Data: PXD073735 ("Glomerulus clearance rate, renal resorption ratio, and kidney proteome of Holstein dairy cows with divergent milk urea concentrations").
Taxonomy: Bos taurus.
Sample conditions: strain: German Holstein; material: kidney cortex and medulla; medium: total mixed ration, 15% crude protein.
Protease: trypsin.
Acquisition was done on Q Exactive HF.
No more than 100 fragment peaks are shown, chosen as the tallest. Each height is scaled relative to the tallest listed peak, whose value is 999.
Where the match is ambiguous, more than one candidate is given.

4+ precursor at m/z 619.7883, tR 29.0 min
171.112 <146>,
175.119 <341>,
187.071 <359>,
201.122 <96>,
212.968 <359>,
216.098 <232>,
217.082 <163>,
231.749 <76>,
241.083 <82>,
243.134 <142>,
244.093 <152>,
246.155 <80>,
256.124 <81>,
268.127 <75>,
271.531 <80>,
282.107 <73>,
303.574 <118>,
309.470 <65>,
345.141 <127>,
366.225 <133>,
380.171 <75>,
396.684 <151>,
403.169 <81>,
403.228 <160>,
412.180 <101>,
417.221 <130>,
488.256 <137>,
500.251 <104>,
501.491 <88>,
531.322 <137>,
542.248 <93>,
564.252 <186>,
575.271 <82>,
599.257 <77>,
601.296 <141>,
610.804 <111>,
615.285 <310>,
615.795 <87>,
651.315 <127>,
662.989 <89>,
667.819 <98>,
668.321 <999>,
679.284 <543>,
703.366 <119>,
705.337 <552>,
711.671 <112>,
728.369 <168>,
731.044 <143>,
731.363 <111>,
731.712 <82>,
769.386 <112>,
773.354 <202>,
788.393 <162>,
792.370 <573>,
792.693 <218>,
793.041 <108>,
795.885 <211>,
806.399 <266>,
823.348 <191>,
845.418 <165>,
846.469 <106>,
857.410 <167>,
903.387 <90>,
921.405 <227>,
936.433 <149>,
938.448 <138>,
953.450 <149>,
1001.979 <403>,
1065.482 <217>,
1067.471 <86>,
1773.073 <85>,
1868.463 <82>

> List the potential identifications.
TGGEEPSEVEKNEDEDSLKVER
Match confidence: 99%
Next best: n/a

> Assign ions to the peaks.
[(175.119, "y1"), (216.098, "b3"), (244.093, "internal-GGE"), (345.141, "b4"), (366.225, "y6^2+"), (403.228, "y3"), (488.256, "y8^2+"), (531.322, "y4"), (542.248, "internal-PSEVE"), (601.296, "y10-18^2+"), (615.285, "precursor-18^4+"), (668.321, "y17^3+"), (731.363, "y12^2+"), (773.354, "y20^3+"), (792.370, "y21^3+"), (795.885, "y13^2+"), (845.418, "y14^2+"), (846.469, "y7"), (953.450, "y16^2+"), (1001.979, "y17^2+")]